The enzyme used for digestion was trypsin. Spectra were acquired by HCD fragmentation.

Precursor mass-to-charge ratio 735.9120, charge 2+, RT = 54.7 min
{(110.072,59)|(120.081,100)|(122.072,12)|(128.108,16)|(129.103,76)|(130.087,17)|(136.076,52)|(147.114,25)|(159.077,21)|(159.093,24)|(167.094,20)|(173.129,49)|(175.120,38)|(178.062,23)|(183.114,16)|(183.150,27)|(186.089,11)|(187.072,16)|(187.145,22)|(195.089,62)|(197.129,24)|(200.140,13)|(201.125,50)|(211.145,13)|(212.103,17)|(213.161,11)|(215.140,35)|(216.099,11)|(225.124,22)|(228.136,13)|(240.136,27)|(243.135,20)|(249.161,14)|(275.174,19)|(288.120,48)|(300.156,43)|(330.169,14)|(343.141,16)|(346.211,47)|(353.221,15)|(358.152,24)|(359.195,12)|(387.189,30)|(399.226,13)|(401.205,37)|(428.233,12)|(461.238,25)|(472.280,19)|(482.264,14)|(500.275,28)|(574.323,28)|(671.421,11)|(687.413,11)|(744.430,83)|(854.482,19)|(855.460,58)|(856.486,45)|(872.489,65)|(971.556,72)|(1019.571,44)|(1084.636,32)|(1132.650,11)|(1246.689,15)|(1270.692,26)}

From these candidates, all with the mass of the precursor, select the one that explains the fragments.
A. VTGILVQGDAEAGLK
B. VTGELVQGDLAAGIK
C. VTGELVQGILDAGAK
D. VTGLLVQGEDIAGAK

VTGELVQGILDAGAK, candidate C. Matched b and y fragment ions: 3 for A, 10 for B, 13 for C and 6 for D.

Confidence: 99%
What each peak is:
| m/z | ion |
|---|---|
| 147.114 | y1 |
| 275.174 | y3 |
| 346.211 | y4 |
| 461.238 | y5 |
| 574.323 | y6 |
| 687.413 | y7 |
| 744.430 | y8 |
| 872.489 | y9 |
| 971.556 | y10 |
| 1084.636 | y11 |
| 201.125 | b2 |
| 387.189 | b4 |
| 500.275 | b5 |
| 129.103 | y1-H2O |
| 130.087 | y1-NH3 |
| 200.140 | y2-H2O |
| 854.482 | y9-H2O |
| 855.460 | y9-NH3 |
| 428.233 | y9-NH3++ |
| 183.114 | b2-H2O |
| 240.136 | b3-H2O |
| 482.264 | b5-H2O |
| 173.129 | a2 |
| 359.195 | a4 |
| 472.280 | a5 |
| 288.120 | int. TGE |
| 300.156 | int. GEL |
| 399.226 | int. GELV |
| 401.205 | int. TGEL |